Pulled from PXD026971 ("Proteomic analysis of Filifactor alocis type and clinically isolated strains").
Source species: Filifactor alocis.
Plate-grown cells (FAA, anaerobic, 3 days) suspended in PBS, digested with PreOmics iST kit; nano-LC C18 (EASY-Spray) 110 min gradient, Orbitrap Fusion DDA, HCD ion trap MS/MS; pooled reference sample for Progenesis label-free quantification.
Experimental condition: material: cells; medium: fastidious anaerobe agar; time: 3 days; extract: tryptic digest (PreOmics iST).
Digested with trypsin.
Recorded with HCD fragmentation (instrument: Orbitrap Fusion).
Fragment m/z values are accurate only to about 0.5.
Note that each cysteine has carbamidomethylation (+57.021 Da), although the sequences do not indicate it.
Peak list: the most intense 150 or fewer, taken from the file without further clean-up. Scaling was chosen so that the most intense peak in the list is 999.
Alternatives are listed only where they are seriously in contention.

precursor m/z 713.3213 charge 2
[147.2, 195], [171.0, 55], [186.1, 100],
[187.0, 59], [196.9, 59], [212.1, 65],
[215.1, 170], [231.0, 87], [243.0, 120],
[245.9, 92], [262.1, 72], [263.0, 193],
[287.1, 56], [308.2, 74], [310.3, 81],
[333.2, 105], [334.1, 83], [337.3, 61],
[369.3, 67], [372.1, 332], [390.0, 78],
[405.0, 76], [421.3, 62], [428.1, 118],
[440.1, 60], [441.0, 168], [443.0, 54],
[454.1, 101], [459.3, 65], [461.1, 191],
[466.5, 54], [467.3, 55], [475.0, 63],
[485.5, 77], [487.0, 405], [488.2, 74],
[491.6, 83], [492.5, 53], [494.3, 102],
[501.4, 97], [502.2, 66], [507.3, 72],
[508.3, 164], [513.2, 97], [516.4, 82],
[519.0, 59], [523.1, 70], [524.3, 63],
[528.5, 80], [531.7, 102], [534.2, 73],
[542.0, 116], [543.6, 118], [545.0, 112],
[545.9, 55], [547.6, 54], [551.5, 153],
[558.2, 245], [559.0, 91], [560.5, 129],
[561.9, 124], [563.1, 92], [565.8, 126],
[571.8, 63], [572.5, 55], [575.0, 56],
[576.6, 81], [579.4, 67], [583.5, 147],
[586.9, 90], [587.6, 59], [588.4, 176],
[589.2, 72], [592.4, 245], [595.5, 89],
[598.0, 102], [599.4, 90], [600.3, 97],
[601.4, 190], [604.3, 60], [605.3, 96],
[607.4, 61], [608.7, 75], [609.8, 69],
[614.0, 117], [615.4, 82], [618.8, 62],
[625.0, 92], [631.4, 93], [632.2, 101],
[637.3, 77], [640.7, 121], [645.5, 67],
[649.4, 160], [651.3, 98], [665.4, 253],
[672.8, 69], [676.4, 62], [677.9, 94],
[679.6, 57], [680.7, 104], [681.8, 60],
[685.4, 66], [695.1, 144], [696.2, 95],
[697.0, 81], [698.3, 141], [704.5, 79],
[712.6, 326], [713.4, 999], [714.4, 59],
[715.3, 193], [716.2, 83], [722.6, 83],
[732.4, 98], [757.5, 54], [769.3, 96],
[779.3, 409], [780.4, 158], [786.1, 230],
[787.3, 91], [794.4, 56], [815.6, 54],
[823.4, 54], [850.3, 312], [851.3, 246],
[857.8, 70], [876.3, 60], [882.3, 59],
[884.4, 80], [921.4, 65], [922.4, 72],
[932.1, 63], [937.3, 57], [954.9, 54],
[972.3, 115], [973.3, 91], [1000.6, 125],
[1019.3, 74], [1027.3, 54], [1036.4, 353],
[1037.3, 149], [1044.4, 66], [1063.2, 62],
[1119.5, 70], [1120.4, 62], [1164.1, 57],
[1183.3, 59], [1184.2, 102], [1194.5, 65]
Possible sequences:
  EIM(+15.99)DAANGM(+15.99)GASVK [confident]
Modified residues: oxidation on M3 and oxidation on M9
Elemental formula: C56H96N16O23S2
Monoisotopic mass: 1424.6276 Da
Precursor neutral mass: 1424.628 Da
Fragment annotation: [(147.2, "y1"), (215.1, "a2"), (243.0, "b2"), (245.9, "y2"), (333.2, "y3"), (372.1, "b3-H2O"), (390.0, "b3"), (461.1, "y5"), (558.2, "b5-H2O"), (559.0, "b5-H2O iso1"), (592.4, "y12 2+"), (665.4, "y7"), (704.5, "prec-H2O 2+"), (779.3, "y8"), (780.4, "y8 iso1"), (850.3, "y9"), (921.4, "y10"), (1036.4, "y11"), (1037.3, "y11 iso1"), (1183.3, "y12")]